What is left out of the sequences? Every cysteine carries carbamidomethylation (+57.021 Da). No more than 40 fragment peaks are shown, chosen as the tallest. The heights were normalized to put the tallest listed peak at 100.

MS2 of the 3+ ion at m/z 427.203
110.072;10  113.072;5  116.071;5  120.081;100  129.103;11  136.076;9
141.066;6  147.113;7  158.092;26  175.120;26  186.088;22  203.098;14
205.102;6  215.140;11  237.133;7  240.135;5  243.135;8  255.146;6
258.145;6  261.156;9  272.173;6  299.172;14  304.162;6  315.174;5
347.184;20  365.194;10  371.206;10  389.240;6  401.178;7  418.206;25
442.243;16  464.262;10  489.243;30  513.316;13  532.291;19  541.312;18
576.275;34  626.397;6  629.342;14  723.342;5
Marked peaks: y1+ at 175.120; y2+ at 304.162; y3+ at 418.206; y4+ at 489.243; y5+ at 576.275; y6+ at 723.342; b2+ at 186.088; b3+ at 299.172; y3-NH3+ at 401.178; a2+ at 158.092; int IE-CO at 215.140; int IE at 243.135; imm F at 120.081
Best hit: NAIEEFSANER (0.99)
Molecular formula: C53H82N16O21
Calculated monoisotopic mass: 1278.5840 Da
Intensity explained: 55%
Bonds covered: 8 of 10
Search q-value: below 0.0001
Protein match: Endonuclease/exonuclease/phosphatase domain-containing protein (HMPREF9195_00879, A0AA87NV39)
Position in protein: 861-871

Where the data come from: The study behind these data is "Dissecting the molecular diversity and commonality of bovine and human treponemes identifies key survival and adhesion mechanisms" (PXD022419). Experimental condition: material: cell pellet. Protein cleavage by trypsin. The spectra were recorded on Q Exactive.